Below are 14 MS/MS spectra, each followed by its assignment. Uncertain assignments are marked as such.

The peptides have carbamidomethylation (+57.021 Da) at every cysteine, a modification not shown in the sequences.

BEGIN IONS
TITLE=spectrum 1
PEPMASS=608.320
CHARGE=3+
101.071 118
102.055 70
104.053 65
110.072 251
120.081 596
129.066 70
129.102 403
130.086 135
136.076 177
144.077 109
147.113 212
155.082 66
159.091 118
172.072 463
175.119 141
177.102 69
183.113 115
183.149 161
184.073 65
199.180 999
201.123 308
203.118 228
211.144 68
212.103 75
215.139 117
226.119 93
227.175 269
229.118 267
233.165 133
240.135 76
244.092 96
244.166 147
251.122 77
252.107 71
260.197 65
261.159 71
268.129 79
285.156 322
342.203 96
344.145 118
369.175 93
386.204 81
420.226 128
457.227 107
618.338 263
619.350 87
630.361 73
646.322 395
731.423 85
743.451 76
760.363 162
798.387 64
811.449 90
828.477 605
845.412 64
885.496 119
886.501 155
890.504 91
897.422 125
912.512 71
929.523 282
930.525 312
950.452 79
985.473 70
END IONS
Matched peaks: 147.113: y1, 260.197: y2, 420.226: y3, 646.322: y5, 760.363: y6, 897.422: y7, 798.387: y13^2, 227.175: b2, 129.102: y1-H2O, 130.086: y1-NH3, 199.180: a2, 342.203: internal-ILD, 344.145: internal-DID, 457.227: internal-LDID, 102.055: imm(E), 110.072: imm(H)
Proposed peptide: LILDIDLEHNPECLK as its M+1 isotope (0.99)
Modified residues: only the fixed ones
Elemental formula: C80H132N20O26S
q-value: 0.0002

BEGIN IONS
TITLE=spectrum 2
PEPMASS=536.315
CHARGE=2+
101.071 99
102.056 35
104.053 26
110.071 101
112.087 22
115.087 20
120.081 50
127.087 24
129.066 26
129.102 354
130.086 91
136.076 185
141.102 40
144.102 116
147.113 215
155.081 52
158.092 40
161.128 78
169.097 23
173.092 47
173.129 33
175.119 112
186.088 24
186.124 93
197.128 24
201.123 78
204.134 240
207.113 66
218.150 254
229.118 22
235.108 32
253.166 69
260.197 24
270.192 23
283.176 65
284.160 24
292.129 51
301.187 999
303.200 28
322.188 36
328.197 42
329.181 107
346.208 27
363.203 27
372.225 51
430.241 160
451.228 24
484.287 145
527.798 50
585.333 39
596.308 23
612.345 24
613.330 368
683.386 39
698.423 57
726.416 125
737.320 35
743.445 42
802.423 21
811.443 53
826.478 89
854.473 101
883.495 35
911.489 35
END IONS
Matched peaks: no ion series assigned
Proposed peptide: none found

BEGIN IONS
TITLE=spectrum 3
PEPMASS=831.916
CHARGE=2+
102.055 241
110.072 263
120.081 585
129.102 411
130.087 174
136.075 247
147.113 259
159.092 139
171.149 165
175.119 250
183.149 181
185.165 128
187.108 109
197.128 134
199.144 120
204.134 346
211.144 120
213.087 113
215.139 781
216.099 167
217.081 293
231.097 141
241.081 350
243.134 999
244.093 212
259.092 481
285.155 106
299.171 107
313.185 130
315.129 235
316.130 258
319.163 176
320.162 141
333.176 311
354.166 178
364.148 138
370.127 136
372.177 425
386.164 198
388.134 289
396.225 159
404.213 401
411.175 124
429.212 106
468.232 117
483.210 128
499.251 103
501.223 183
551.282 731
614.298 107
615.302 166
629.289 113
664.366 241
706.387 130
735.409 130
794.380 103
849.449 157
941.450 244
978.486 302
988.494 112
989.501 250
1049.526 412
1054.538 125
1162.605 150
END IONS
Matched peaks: no ion series assigned
Proposed peptide: no reliable match

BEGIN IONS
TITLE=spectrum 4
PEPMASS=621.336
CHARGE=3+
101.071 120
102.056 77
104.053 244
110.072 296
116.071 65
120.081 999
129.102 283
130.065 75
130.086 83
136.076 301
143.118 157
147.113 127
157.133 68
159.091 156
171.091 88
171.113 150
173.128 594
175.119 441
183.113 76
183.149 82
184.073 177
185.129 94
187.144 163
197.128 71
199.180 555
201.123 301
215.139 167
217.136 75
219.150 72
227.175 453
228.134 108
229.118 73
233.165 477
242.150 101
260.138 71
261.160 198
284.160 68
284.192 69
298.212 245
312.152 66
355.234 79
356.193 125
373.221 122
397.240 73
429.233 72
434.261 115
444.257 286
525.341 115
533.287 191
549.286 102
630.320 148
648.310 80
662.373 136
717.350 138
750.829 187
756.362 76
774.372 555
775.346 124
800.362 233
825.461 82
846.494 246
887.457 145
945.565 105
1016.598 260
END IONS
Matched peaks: 175.119: y1, 373.221: y3, 444.257: y4, 630.320: y6, 717.350: y7, 774.372: y8, 887.457: y9, 201.123: b2, 356.193: y3-NH3, 756.362: y8-H2O, 183.113: b2-H2O, 284.160: b3-H2O, 397.240: b4-H2O, 173.128: a2, 429.233: internal-TLVD, 102.056: imm(E), 104.053: imm(M)
Proposed peptide: TVTLVDLTMLGSGEAPTR as its M+1 isotope (0.90)
Modified residues: none
Elemental formula: C79H137N21O28S
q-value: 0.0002

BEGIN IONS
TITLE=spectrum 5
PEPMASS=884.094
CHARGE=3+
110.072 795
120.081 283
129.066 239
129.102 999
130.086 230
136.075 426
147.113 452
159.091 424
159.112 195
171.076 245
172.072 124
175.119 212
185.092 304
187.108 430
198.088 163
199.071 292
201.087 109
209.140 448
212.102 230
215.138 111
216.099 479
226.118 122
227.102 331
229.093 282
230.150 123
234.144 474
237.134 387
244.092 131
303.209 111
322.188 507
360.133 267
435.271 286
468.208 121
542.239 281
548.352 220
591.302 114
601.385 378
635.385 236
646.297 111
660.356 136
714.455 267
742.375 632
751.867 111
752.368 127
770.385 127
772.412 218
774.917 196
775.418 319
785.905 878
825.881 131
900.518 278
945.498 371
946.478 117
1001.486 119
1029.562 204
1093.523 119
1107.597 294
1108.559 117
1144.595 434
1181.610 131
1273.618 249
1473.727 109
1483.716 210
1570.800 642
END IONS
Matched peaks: 147.113: y1, 303.209: y2, 601.385: y5, 714.455: y6, 900.518: y8, 1029.562: y9, 1144.595: y10, 1273.618: y11, 1473.727: y13, 1570.800: y14, 785.905: y14^2, 216.099: b2, 129.102: y1-H2O, 130.086: y1-NH3, 198.088: b2-H2O, 199.071: b2-NH3, 542.239: internal-PSLED
Proposed peptide: TNGDSTESSSLPSLEDEGEIGQLRK as its M+1 isotope (0.90)
Modified residues: none
Elemental formula: C107H177N31O47
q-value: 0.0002

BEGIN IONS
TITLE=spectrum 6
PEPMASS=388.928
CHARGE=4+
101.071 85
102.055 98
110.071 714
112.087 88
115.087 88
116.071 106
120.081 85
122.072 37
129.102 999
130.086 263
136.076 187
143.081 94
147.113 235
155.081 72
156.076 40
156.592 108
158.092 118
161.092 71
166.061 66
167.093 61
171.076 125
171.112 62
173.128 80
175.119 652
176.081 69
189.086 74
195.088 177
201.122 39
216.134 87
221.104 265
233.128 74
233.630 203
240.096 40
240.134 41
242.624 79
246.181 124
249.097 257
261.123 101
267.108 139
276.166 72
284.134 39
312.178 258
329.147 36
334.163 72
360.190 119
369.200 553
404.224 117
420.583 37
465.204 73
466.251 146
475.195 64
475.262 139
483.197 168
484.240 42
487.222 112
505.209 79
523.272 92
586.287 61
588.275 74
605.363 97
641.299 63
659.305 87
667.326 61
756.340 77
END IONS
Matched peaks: 175.119: y1, 312.178: y2, 156.592: y2^2, 369.200: y3, 466.251: y4, 233.630: y4^2, 523.272: y5, 667.326: y7, 334.163: y7^2, 267.108: b2, 329.147: b5^2, 158.092: y1-NH3, 249.097: b2-H2O, 102.055: a1, 110.071: imm(H), 112.087: imm(R-NH3)
Proposed peptide: EHSM(+15.99)RPMGSGPGHR as its M+1 isotope (0.50); or EHSMRPM(+15.99)GSGPGHR as its M+1 isotope (0.45)

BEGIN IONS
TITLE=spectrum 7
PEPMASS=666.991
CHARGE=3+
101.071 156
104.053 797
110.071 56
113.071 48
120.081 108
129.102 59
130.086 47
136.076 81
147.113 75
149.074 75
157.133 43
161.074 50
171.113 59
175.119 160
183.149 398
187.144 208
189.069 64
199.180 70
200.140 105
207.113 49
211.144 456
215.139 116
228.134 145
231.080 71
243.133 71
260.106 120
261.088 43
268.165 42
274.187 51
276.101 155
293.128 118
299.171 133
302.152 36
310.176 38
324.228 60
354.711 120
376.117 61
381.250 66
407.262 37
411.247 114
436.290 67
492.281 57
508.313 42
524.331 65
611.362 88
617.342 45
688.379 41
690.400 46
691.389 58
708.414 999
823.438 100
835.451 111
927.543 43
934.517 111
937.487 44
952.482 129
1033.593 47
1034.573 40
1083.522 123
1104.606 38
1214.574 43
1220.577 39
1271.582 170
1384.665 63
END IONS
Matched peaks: 175.119: y1, 274.187: y2, 411.247: y3, 524.331: y4, 611.362: y5, 708.414: y6, 354.711: y6^2, 823.438: y7, 952.482: y8, 1083.522: y9, 1214.574: y10, 1271.582: y11, 1384.665: y12, 276.101: b3, 690.400: y6-H2O, 691.389: y6-NH3, 161.074: internal-GM-CO, 171.113: internal-IG, 183.149: internal-PL-CO, 189.069: internal-GM, 211.144: internal-PL, 260.106: internal-MQ, 261.088: internal-ME, 302.152: internal-IGM, 324.228: internal-PLI, 376.117: internal-MED, 381.250: internal-PLIG, 101.071: imm(Q), 104.053: imm(M), 110.071: imm(H)
Proposed peptide: SGMQPLIGMMEDPSLHVR as its M+1 isotope (0.95)
Modified residues: none
Elemental formula: C84H140N24O26S3
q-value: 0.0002

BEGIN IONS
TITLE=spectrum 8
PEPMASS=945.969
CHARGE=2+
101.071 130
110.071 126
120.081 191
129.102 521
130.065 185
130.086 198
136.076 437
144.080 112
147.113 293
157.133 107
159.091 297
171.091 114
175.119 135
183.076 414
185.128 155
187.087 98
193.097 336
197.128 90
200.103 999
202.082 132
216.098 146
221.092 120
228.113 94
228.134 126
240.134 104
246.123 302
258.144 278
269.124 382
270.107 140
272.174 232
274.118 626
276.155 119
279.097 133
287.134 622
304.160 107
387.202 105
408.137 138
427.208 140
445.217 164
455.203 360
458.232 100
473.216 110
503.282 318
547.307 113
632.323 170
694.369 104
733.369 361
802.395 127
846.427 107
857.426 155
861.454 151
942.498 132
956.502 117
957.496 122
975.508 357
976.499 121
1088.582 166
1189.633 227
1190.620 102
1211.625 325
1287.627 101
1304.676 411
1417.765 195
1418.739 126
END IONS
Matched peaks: no ion series assigned
Proposed peptide: no peptide assigned

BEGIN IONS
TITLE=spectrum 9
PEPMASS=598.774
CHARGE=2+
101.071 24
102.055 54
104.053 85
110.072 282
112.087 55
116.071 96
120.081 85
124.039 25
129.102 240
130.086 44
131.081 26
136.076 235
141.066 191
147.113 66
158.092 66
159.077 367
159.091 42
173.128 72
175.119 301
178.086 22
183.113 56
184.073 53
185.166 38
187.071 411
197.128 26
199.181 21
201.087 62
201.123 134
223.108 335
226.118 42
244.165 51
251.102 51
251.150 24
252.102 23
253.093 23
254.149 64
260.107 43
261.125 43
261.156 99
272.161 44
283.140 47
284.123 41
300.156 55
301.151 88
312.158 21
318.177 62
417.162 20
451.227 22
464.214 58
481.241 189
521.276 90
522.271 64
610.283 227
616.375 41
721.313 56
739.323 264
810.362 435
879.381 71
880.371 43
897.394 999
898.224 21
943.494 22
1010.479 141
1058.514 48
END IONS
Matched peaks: 175.119: y1, 318.177: y2, 481.241: y3, 610.283: y4, 739.323: y5, 810.362: y6, 897.394: y7, 1010.479: y8, 187.071: b2, 300.156: b3, 879.381: b8, 158.092: y1-NH3, 301.151: y2-NH3, 464.214: y3-NH3, 721.313: y5-H2O, 880.371: y7-NH3, 159.077: a2, 272.161: a3, 173.128: internal-IS-CO, 183.113: internal-IS-H2O, 201.087: internal-AE, 201.123: internal-IS, 417.162: internal-SAEE, 102.055: imm(E), 112.087: imm(R-NH3), 136.076: imm(Y)
Proposed peptide: GEISAEEYE(+14.02)R (0.90)
Modified residues: methylation on E9
Elemental formula: C50H77N13O21
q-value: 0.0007

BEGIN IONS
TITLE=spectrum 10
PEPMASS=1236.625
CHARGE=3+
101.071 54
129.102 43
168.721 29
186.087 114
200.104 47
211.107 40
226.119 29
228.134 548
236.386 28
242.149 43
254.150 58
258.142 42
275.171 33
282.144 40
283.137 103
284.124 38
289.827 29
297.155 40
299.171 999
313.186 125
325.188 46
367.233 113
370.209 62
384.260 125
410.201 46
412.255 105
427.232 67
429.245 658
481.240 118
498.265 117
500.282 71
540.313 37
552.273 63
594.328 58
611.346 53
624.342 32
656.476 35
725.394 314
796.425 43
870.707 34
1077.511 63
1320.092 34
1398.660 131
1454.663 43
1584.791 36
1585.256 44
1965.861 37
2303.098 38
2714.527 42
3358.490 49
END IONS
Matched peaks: 275.171: y2, 429.245: y4, 500.282: y5, 725.394: y7, 796.425: y8, 228.134: b2, 299.171: b3, 412.255: b4, 540.313: b5, 611.346: b6, 129.102: y1-H2O, 258.142: y2-NH3, 211.107: b2-NH3, 282.144: b3-NH3, 594.328: b6-NH3, 384.260: a4, 186.087: internal-NA, 200.104: internal-QA, 226.119: internal-PQ, 242.149: internal-LQ, 283.137: internal-PGQ, 297.155: internal-QAP, 313.186: internal-ALQ, 427.232: internal-NALQ, 101.071: imm(Q)
Proposed peptide: INALQAATEAACLILGVDETIRNEESQAPQAPGQK as its M+1 isotope (0.60); or INALQAATEAACLILGVDETIRN(+0.98)EESQAPQAPGQK (0.20); or INALQAATEAACLILGVDETIRNEESQ(+0.98)APQAPGQK (0.05)

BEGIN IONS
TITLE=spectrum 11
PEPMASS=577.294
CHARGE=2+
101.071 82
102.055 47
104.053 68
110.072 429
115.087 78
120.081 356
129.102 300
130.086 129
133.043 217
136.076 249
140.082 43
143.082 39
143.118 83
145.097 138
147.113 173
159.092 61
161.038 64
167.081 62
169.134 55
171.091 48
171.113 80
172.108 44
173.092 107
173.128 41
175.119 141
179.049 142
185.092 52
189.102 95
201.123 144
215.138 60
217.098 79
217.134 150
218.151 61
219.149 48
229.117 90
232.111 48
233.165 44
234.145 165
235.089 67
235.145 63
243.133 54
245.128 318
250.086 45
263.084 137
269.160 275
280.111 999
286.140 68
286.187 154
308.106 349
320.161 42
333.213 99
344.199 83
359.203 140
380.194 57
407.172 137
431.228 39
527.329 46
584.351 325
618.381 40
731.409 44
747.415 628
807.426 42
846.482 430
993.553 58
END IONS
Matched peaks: 286.187: y2, 527.329: y4, 584.351: y5, 747.415: y6, 846.482: y7, 993.553: y8, 308.106: b2, 407.172: b3, 172.108: y1-NH3, 269.160: y2-NH3, 133.043: a1, 280.111: a2, 143.118: internal-GL-CO, 171.113: internal-GL, 320.161: internal-VYG, 101.071: imm(Q), 120.081: imm(F), 136.076: imm(Y)
Proposed peptide: CFVYGLQPR(+14.02) (0.75)

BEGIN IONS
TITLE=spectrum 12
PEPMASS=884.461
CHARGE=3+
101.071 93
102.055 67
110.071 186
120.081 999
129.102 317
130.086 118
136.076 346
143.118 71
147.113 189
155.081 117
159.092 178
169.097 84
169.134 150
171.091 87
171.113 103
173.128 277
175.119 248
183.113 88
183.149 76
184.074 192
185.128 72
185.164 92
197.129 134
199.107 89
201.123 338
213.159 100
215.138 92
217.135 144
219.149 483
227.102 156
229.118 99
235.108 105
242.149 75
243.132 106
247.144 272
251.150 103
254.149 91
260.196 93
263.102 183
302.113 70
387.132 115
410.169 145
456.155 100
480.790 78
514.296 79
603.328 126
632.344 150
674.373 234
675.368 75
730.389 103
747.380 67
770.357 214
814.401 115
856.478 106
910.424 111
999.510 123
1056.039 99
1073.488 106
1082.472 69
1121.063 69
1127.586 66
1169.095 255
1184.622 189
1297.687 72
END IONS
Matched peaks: 175.119: y1, 910.424: y7, 1073.488: y8, 999.510: y16^2, 1056.039: y17^2, 1169.095: y19^2, 201.123: b2, 183.113: b2-H2O, 173.128: a2, 101.071: imm(Q), 102.055: imm(E), 136.076: imm(Y)
Proposed peptide: SLLPELAQRPPIYVYYDNTIER as its M+1 isotope (0.90)
Modified residues: none
Elemental formula: C122H188N30O36
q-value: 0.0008

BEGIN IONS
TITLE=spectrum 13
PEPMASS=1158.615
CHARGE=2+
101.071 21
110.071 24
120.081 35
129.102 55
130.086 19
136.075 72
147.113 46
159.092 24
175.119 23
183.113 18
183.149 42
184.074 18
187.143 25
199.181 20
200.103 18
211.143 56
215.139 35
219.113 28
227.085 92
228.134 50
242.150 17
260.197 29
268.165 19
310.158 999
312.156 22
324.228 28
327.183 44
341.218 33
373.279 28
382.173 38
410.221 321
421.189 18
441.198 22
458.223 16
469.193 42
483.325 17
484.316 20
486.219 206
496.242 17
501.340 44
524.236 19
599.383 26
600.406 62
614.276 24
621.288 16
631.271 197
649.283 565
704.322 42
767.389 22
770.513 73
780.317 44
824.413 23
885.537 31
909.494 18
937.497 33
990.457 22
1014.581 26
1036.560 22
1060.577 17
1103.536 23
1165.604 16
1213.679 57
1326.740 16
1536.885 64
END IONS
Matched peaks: no ion series assigned
Proposed peptide: no confident match

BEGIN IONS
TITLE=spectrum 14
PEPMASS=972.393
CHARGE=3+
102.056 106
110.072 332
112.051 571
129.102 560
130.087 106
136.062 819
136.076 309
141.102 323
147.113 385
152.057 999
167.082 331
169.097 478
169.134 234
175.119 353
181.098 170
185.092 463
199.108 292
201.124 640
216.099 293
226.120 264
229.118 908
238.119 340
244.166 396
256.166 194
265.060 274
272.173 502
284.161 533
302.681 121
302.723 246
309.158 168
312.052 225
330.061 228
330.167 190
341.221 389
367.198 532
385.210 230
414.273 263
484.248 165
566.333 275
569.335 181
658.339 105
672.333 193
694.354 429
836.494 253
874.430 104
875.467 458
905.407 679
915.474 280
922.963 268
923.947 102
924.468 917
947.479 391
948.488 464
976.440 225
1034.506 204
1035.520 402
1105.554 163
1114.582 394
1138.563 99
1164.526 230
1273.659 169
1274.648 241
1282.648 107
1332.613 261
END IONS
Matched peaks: 147.113: y1, 199.108: y3^2, 484.248: y4, 905.407: y9, 976.440: y10, 1164.526: y12, 1332.613: y14, 229.118: b2, 330.167: b3, 129.102: y1-H2O, 130.087: y1-NH3, 201.124: a2, 102.056: imm(E), 136.076: imm(Y)
Proposed peptide: VETPS(+79.97)PS(+79.97)ISRTST(+79.97)PASTAGGGSYSSYK (0.30); or VETPS(+79.97)PSIS(+79.97)RTST(+79.97)PASTAGGGSYSSYK (0.15); or VETPS(+79.97)PS(+79.97)ISRTS(+79.97)TPASTAGGGSYSSYK (0.10); or VETPS(+79.97)PS(+79.97)IS(+79.97)RTSTPASTAGGGSYSSYK (0.10)

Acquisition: The sample derives from Neurospora crassa. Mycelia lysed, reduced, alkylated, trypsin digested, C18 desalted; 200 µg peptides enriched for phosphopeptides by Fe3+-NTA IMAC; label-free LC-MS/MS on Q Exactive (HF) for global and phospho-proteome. The digestion used trypsin.